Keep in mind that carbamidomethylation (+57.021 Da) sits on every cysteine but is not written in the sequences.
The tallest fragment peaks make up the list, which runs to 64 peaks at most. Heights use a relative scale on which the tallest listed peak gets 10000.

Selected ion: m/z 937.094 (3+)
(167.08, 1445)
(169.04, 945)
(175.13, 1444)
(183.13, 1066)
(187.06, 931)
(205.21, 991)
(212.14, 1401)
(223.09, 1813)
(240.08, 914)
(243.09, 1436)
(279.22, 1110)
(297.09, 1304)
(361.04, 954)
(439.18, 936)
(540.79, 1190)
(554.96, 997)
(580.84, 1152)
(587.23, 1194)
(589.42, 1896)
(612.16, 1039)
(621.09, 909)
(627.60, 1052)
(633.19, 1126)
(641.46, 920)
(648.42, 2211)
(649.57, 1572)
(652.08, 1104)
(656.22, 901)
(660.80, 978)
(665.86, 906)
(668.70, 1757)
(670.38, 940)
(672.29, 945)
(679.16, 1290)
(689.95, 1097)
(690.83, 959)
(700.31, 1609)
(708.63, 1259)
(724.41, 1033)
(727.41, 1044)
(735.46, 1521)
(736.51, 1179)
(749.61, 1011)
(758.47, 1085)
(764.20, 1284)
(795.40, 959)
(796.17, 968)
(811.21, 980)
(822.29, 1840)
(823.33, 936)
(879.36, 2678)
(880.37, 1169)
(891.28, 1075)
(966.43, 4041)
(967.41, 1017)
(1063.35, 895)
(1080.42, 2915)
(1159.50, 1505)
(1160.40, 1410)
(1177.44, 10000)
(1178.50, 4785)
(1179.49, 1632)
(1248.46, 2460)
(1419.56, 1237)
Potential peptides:
- AQKEEGPADS[+79.9663]LALGNAPNSGSSSTVGER, 0.99
Modified residues: phosphorylation on S10
Calculated mass: 2808.2563 Da
Protein: Protein LNK2 (LNK2, F4JCX9)
Location: 624-651
Precursor neutral mass: 2808.260 Da
Stretches of unproven order: A1-A8, D9-L13, S23-V25, G26-E27
Peak annotations:
175.13: y1 +R
361.04: y3 +GE
648.42: y6 +STV
735.46: y7 +S
822.29: y8 +S
879.36: y9 +G
966.43: y10 +S
1080.42: y11 +N
540.79: y11++
1177.44: y12 +P
589.42: y12++
1248.46: y13 +A
1419.56: y15 +GN
811.21: b8
724.41: b14++
1159.50: y12-H2O
439.18: b4-H2O
554.96: b11-H3PO4++
1063.35: y11-NH3 or y23-H3PO4++
823.33: y8 isotope
880.37: y9 isotope
967.41: y10 isotope
1178.50: y12 isotope

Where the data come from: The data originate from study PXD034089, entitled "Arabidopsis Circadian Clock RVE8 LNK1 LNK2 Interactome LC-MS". The sample comes from Arabidopsis thaliana. The data come from Orbitrap Fusion Lumos. Fragments were measured at unit resolution, so match them within 0.5 m/z.